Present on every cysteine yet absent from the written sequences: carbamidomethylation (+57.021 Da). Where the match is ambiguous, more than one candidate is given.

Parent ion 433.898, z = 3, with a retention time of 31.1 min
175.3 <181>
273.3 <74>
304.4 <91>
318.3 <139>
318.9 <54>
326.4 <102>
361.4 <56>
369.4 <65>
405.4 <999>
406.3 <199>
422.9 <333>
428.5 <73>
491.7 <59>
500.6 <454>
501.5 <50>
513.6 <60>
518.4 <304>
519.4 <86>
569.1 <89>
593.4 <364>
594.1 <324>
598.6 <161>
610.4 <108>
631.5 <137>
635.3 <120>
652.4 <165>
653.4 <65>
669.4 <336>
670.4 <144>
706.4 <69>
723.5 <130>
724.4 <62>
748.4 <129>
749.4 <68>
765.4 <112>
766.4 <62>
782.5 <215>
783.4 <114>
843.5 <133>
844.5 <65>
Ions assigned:
y3	405.4
y8²⁺	500.6
y9²⁺	593.4
b5	669.4
y4	518.4
b6	782.5
y3 isotope	406.3
y1	175.3
b5-NH3	652.4
b5 isotope	670.4
y5	631.5
y7	843.5
b6 isotope	783.4
b5-H2O²⁺	326.4
y2	304.4
y4 isotope	519.4
a2	273.3
b5-NH3 isotope	653.4
y7 isotope	844.5
Sequences that fit: {"NWRPDLITER": "99%"}
Formula: C57H90N18O17; Explained intensity: 65%; Backbone bonds with an ion: 8 of 9; Neutral mass: 1298.672 Da; Residues the ladder does not order: P4-D5

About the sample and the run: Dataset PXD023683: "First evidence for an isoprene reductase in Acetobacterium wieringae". The sample: organism: enrichment culture (Acetobacterium wieringae and Comamonas sp.); material: cells; medium: H2/bicarbonate minimal medium; treatment: isoprene; time: 10 days. The proteins had been digested by trypsin. The spectra come from Orbitrap Fusion Lumos, and fragmentation was by HCD. Fragment masses are of low resolution, good to about 0.5 m/z.